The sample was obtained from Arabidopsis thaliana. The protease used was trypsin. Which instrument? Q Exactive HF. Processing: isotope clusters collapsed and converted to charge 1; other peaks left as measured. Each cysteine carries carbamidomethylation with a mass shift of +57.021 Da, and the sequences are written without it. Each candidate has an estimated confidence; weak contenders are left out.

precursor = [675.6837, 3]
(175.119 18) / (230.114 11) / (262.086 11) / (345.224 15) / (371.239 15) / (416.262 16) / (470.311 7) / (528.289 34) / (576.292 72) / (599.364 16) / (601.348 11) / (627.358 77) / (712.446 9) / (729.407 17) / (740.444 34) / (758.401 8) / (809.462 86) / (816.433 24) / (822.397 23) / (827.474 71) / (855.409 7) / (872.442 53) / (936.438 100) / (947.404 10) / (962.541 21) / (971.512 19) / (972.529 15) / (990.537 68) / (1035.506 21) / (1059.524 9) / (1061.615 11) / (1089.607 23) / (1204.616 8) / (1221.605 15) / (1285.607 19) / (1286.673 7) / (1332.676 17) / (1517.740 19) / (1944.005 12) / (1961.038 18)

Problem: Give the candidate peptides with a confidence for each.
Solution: RIGSNVLSYVNM[+15.9949]VCAGLR
ID confidence: 0.99

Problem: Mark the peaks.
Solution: [(936.438, "y8"), (809.462, "b8-H2O"), (627.358, "b6"), (576.292, "y5"), (827.474, "b8"), (990.537, "b9"), (872.442, "y8-CH4SO"), (528.289, "b5"), (740.444, "b7"), (822.397, "y7"), (1089.607, "b10"), (1035.506, "y9"), (962.541, "a9"), (971.512, "y9-CH4SO"), (1285.607, "y11"), (175.119, "y1"), (1332.676, "b12-H2O"), (416.262, "y4"), (599.364, "a6"), (972.529, "b9-H2O"), (1221.605, "y11-CH4SO"), (345.224, "y3"), (262.086, "int(NM[+15.9949])"), (1061.615, "a10"), (712.446, "a7"), (758.401, "y7-CH4SO")]

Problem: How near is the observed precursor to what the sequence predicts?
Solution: That is an error of -0.1 ppm, since the calculated m/z is 675.6838.

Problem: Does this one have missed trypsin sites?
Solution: Total missed: 1 (after R1).

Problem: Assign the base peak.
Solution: Ion: y8. m/z: 936.438. Corresponds to the last 8 residues (NMVCAGLR), charge 1+.